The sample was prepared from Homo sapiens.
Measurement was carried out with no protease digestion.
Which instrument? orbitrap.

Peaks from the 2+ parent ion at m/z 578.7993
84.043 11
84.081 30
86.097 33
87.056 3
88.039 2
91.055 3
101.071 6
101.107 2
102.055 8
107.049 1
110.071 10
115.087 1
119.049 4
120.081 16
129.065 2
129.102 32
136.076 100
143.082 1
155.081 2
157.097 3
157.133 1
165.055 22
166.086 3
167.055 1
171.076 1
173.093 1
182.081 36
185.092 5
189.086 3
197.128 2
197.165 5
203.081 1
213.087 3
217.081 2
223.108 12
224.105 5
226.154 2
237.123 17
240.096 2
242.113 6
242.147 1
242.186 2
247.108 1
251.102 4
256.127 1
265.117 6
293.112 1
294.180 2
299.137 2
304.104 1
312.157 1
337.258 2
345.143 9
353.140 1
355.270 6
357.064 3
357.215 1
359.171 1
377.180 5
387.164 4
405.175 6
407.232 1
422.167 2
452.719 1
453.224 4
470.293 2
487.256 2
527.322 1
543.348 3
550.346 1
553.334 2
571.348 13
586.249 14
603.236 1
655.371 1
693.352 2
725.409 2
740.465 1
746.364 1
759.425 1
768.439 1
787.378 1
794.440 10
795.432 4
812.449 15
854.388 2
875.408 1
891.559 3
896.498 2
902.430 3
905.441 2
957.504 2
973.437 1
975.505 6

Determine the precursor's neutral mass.
First m/z − 1.00728, then × 2: 1155.584 Da.

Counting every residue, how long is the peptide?
Number of residues: 10.

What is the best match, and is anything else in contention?
KIISEPGSYY
Confidence: firm

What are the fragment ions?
{"y1": 182.081, "y2": 345.143, "y5": 586.249, "b2": 242.186, "b3": 355.270, "b5": 571.348, "b8": 812.449, "b9": 975.505, "b3-H2O": 337.258, "b5-H2O": 553.334, "b8-H2O": 794.440, "b9-H2O": 957.504, "a1": 101.107, "a5": 543.348, "int PG": 155.081, "int SE-CO": 189.086, "int SE": 217.081, "int SY-CO": 223.108, "int PGS": 242.113, "int SY": 251.102, "int PGSY": 405.175, "imm. E-H2O": 84.043, "imm. K-NH3": 84.081, "imm. L/I": 86.097, "imm. E": 102.055, "imm. Y": 136.076}

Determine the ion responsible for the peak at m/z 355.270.
Ion b3 is the peak at m/z 355.270: the first 3 residues (KII), charge 1+.